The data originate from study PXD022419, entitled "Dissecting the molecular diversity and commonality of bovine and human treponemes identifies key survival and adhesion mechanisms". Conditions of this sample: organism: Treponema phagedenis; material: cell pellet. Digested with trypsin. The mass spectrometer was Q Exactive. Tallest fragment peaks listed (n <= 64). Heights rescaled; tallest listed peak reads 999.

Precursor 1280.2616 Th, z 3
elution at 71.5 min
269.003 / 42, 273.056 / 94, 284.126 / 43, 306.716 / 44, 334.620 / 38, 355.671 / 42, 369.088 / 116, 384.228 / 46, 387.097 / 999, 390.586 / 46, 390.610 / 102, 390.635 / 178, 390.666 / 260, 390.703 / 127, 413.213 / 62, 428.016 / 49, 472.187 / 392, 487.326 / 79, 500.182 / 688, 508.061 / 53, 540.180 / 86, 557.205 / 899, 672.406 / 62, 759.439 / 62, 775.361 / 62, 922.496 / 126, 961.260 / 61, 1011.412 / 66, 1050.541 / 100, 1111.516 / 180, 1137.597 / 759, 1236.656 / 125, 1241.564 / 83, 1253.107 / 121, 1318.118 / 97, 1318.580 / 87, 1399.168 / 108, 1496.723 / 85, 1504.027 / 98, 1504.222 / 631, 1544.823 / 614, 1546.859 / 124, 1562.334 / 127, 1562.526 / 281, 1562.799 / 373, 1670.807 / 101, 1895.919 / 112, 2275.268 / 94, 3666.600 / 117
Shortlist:
1) C[Pyro-carbamidomethyl]ENLGFEPLYEGHREEPASMSWVSQYSNANLIK	0.40
2) anything else	0.60
Peaks accounted for: 273.056 -> b_2 | 369.088 -> b_3-18 | 387.097 -> b_3 | 413.213 -> int NANL | 472.187 -> a_4 | 487.326 -> y_4 | 500.182 -> b_4 | 540.180 -> b_5-17 | 557.205 -> b_5 | 672.406 -> y_6 | 759.439 -> y_7 | 922.496 -> y_8 | 1050.541 -> y_9 | 1137.597 -> y_10 | 1236.656 -> y_11 | 1895.919 -> y_17